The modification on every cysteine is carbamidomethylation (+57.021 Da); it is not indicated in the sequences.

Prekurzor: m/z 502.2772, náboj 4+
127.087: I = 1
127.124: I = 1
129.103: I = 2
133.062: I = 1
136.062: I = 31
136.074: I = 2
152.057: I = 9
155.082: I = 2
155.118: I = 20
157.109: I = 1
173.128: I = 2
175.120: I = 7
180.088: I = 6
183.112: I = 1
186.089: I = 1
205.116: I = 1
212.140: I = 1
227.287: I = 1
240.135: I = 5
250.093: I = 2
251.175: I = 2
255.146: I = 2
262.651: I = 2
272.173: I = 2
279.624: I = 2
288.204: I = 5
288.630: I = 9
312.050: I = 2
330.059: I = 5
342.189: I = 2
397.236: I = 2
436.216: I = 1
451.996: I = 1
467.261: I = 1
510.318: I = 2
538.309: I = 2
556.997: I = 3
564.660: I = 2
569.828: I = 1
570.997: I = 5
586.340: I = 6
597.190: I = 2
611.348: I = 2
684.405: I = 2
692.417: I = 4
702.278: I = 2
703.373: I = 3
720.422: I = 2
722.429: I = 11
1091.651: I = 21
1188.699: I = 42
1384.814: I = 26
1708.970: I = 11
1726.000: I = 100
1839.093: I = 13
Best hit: S[+79.9663]IGQRPVPGVGRPKPQPR (confidence 0.99)
Modifications: phosphorylation on S1; Formula: C84H145N30O25P; Precursor mass error: +3.1 ppm; Share of listed intensity explained: 66%; Protein's organism: Mus musculus
Peaks accounted for: y1 = 175.120, y2 = 272.173, y6 = 722.429, y10 = 1091.651, y11 = 1188.699, y13 = 1384.814, y15 3+ = 556.997, y16 = 1726.000, y17 = 1839.093, y1-H2O = 157.109, y2-NH3 = 255.146, y11-NH3 2+ = 586.340, y13-NH3 2+ = 684.405, y16-NH3 = 1708.970, b2-H3PO4 = 183.112, b3-H3PO4 = 240.135, b5-H3PO4 2+ = 262.651, b7-H3PO4 = 720.422, internal PG-CO = 127.087, internal PG = 155.082, internal GQ = 186.089, internal GQR = 342.189

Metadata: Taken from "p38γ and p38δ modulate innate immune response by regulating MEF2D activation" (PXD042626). Taxon: Mus musculus. The enzyme used for digestion was trypsin. Mass spectrometer used: Q Exactive HF.